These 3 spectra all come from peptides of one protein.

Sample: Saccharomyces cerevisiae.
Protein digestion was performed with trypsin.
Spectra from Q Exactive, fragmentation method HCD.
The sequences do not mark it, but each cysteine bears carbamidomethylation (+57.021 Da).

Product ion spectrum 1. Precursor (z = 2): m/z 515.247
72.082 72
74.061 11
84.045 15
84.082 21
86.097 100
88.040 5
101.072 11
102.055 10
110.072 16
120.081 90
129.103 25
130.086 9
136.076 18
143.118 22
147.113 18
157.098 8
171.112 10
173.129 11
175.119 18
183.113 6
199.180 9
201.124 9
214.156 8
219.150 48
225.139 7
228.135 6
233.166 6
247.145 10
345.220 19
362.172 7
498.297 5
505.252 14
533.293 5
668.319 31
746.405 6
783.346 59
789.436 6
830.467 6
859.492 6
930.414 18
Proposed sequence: VFDYGCIR
Conf.: 99%
Peak assignments:
86.097 imm L/I
120.081 imm F
72.082 imm V
783.346 y6
219.150 a2
668.319 y5
136.076 imm Y
930.414 y7
175.119 y1
505.252 y4
247.145 b2
362.172 b3
88.040 imm D

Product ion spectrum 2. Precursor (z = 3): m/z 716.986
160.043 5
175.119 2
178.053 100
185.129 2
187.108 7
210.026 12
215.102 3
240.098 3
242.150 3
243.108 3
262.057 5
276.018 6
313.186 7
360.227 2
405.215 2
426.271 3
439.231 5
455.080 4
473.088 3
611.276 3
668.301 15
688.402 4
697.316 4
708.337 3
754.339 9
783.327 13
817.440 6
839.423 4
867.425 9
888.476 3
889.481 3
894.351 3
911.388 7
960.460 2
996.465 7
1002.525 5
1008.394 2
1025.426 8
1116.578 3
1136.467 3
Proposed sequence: TEHESLGLEQNQDGGDTYR
Conf.: 99%
Peak assignments:
668.301 y6
783.327 y7
754.339 b7
867.425 b8
1025.426 y9
911.388 y8
996.465 b9
439.231 y3
697.316 b6
839.423 a8
611.276 y5
1136.467 y10-17
240.098 b4-18(2+)
175.119 y1
1008.394 y9-17

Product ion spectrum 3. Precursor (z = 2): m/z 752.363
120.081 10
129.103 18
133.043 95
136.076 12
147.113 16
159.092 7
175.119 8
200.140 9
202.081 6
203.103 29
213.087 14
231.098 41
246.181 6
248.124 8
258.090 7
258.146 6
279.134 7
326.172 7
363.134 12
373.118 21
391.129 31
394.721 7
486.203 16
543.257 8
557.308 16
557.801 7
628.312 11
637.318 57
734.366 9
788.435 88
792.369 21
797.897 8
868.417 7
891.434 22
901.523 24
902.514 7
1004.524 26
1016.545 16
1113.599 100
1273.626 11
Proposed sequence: TECPDLPCATLVK
Conf.: 99%
Peak assignments:
1113.599 y10
133.043 imm C(cam)
788.435 y7
637.318 y11(2+)
231.098 b2
391.129 b3
203.103 a2
901.523 y8
373.118 b3-18
129.103 y1-18
1016.545 y9
486.203 int. CPDL
557.308 y10(2+)
147.113 y1
213.087 b2-18
363.134 a3
1273.626 y11
628.312 y11-18(2+)
543.257 int. PCATL
258.090 int. CP
326.172 int. PDL
394.721 y7(2+)
246.181 y2

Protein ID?
FKBP12-associated protein 1 (FAP1, P53971).

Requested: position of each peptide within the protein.
TEHESLGLEQNQDGGDTYR (2-20), VFDYGCIR (90-97), TECPDLPCATLVK (627-639).

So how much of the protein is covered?
40 of 965 amino acid residues (4%).